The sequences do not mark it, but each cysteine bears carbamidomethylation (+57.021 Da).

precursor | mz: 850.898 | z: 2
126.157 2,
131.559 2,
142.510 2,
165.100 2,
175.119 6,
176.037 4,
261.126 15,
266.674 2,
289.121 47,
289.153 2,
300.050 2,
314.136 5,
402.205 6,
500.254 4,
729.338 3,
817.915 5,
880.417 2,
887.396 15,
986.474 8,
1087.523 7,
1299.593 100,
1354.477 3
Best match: [Formyl]-M[Oxidation]LLPDTVGTGGDSHTR (strong, 90%)
Modifications: formylation on the N-terminus and oxidation on M1 | Intensity explained: 89% | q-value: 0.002 | From protein: Aconitate hydratase B (acnB, Q9I2V5)
Identified fragments:
126.157 2 n/a,
131.559 2 n/a,
142.510 2 n/a,
165.100 2 n/a,
175.119 6 y1,
176.037 4 b1,
261.126 15 a2,
266.674 2 n/a,
289.121 47 b2,
289.153 2 n/a,
300.050 2 n/a,
314.136 5 PDT internal,
402.205 6 b3,
500.254 4 y4,
729.338 3 n/a,
817.915 5 n/a,
880.417 2 n/a,
887.396 15 y9,
986.474 8 y10,
1087.523 7 y11,
1299.593 100 y13,
1354.477 3 n/a

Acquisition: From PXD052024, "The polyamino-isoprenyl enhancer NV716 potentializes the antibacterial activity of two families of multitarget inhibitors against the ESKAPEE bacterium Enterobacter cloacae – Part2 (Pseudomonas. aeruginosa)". This sample is of Pseudomonas aeruginosa BWHPSA046 origin. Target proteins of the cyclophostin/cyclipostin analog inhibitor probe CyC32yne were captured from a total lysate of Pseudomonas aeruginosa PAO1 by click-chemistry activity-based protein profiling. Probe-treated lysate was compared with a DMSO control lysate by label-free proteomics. Experimental condition: strain: PAO1; material: total cell lysate; extract: streptavidin enrichment of desthiobiotin-clicked proteins. The protein sample was treated with trypsin for digestion. Measurements were performed with Q Exactive Plus as the instrument. Processing: isotope clusters collapsed and converted to charge 1; other peaks left as measured.